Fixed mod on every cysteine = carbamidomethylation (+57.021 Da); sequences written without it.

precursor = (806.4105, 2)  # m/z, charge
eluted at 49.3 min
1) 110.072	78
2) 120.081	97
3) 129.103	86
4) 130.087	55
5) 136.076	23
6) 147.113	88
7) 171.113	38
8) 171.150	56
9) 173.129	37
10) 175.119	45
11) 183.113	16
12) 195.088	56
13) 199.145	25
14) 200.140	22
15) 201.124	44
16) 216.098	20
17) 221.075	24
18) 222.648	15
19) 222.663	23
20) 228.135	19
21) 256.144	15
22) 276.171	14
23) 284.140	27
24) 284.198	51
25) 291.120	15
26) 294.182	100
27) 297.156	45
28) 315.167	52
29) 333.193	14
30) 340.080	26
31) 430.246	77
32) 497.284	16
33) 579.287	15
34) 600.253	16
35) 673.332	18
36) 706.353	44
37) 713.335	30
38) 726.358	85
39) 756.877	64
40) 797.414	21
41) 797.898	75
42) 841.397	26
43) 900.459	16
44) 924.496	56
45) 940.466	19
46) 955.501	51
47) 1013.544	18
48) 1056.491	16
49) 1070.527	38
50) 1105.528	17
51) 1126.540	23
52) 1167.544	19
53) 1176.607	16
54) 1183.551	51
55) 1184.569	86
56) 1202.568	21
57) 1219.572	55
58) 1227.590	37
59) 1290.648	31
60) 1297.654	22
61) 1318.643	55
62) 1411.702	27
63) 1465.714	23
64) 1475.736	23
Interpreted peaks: [(147.113, "y1"), (294.182, "y2"), (955.501, "y7"), (1070.527, "y8"), (1184.569, "y9"), (1297.654, "y10"), (1411.702, "y11"), (706.353, "y11 2+"), (756.877, "y12 2+"), (201.124, "b2"), (315.167, "b3"), (1105.528, "b9"), (1219.572, "b10"), (1318.643, "b11"), (1465.714, "b12"), (129.103, "y1-H2O"), (130.087, "y1-NH3"), (276.171, "y2-H2O"), (1167.544, "y9-NH3"), (183.113, "b2-H2O"), (297.156, "b3-H2O"), (173.129, "a2"), (1290.648, "a11"), (797.898, "precursor-NH3 2+"), (200.140, "int NL-CO"), (216.098, "int TN"), (228.135, "int NL"), (120.081, "imm F"), (136.076, "imm Y")]
Top hit: VTNLNDYRENVFK (prob. 99%)
Mods: none
Intensity explained: 54%
Protein: Acidic leucine-rich nuclear phosphoprotein 32 family member A (ANP32A, P39687)
Location: 125-137
Species: Homo sapiens
Precursor neutral mass: 1610.806 Da

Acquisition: The sample derives from Homo sapiens. Experimental condition: material: kidney tissue; method: LC-MS/MS, Q Exactive HF. Tandem mass spectra were obtained by HCD.